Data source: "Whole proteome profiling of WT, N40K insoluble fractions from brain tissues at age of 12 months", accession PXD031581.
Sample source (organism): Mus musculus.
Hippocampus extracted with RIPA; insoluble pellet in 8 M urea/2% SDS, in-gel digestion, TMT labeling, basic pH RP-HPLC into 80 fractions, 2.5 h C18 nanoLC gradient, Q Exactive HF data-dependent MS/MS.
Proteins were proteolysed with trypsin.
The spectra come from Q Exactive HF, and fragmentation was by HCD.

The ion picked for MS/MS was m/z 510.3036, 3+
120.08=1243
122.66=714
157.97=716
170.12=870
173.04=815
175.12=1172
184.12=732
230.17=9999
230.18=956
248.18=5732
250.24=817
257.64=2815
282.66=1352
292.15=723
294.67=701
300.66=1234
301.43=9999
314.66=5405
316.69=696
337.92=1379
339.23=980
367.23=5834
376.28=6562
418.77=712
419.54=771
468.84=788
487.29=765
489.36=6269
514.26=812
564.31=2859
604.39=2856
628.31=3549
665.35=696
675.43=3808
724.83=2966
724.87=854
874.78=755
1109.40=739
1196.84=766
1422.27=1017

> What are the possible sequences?
[+229.1629]-HM[+15.9949]NLLADLK[+229.1629]
Confidence in the match: 0.99
Other candidates: nothing close

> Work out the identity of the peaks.
b1++ (184.12) | intact tag (230.17) | b2++ (257.64) | b3++ (314.66) | a1 (339.23) | b1 (367.23) | y1 (376.28) | y2 (489.36) | b2 (514.26) | b3-CH4SO (564.31) | y3 (604.39) | b3 (628.31) | y4 (675.43)